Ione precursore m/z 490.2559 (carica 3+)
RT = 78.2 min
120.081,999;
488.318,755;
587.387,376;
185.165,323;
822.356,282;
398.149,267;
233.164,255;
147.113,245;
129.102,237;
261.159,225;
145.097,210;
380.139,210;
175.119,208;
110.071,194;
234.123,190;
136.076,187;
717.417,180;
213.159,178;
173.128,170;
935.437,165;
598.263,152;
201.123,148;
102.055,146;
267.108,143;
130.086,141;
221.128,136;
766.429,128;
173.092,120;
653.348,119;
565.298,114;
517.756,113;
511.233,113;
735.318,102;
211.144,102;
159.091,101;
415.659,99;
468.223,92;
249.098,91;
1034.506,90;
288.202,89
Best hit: EHMIQNEVSILR
Probability correct: 99%
Other contenders: n/a
Modified residues: none
Mass error: -3.1 ppm
Explained intensity: 33%
Bonds covered: 7 of 11
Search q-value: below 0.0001
From protein: Serine/threonine-protein kinase DCLK1 (Dclk1, Q9JLM8)
Precursor neutral mass: 1467.746 Da
Labelled peaks:
m/z 102.06: a1
m/z 110.07: Imm-H
m/z 175.12: y1
m/z 249.10: b2-H2O
m/z 267.11: b2
m/z 288.20: y2
m/z 380.14: b3-H2O
m/z 398.15: b3
m/z 488.32: y4
m/z 511.23: b4
m/z 587.39: y5
m/z 735.32: b6-H2O

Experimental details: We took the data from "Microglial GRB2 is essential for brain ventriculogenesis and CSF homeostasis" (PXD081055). Organism(s): Mus musculus. Experimental condition: material: whole brain; genotype: wild type (Grb2 fl/fl control). Digested with trypsin. How were the spectra acquired? On Q Exactive Plus, using HCD.